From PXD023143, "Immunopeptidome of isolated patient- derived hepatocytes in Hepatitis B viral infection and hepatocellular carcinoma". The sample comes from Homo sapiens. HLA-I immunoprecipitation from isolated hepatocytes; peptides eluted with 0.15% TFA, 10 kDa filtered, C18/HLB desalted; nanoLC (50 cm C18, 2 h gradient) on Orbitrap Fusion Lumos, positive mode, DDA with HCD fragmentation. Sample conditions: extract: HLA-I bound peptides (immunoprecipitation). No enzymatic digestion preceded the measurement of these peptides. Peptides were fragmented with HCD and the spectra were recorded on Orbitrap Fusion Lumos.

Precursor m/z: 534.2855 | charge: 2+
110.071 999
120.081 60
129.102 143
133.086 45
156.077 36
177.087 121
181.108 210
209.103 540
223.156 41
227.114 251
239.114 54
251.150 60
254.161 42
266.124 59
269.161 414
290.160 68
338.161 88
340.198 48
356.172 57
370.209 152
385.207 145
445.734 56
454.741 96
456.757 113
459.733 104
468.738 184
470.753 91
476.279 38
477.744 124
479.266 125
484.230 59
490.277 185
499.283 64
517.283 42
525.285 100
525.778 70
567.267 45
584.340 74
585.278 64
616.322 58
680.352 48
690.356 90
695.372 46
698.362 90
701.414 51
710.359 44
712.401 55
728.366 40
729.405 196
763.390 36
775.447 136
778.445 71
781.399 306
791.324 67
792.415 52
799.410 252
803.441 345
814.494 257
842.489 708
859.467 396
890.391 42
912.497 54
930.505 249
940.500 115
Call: HAFQTLTHI (99%)
Mods: none
Theoretical neutral mass: 1066.5560 Da
Mass error: +0.4 ppm
Intensity explained: 53%
Cleavages seen: 8 of 8
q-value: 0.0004
Taxon: Homo sapiens
Peak annotations:
110.071 999 H immonium
120.081 60 F immonium
129.102 143 ?
133.086 45 ?
156.077 36 ?
177.087 121 ?
181.108 210 a2
209.103 540 b2
223.156 41 ?
227.114 251 ?
239.114 54 TH internal
251.150 60 y2-H2O
254.161 42 ?
266.124 59 ?
269.161 414 y2
290.160 68 ?
338.161 88 b3-H2O
340.198 48 ?
356.172 57 b3
370.209 152 y3
385.207 145 ?
445.734 56 ?
454.741 96 ?
456.757 113 ?
459.733 104 b8-H2O++
468.738 184 b8++
470.753 91 ?
476.279 38 ?
477.744 124 ?
479.266 125 ?
484.230 59 b4
490.277 185 ?
499.283 64 ?
517.283 42 ?
525.285 100 precursor-H2O++
525.778 70 ?
567.267 45 b5-H2O
584.340 74 y5
585.278 64 b5
616.322 58 ?
680.352 48 b6-H2O
690.356 90 ?
695.372 46 y6-NH3
698.362 90 b6
701.414 51 ?
710.359 44 ?
712.401 55 y6
728.366 40 ?
729.405 196 ?
763.390 36 ?
775.447 136 ?
778.445 71 ?
781.399 306 b7-H2O
791.324 67 ?
792.415 52 ?
799.410 252 b7
803.441 345 ?
814.494 257 ?
842.489 708 ?
859.467 396 y7
890.391 42 ?
912.497 54 y8-H2O
930.505 249 y8
940.500 115 ?
Looks chimeric with: RPFQSIIHA/2 at m/z 534.80, with 227.11 is y2 | 254.16 is b2 | 340.20 is y3 | 616.32 is b5 | 729.41 is b6 | 842.49 is b7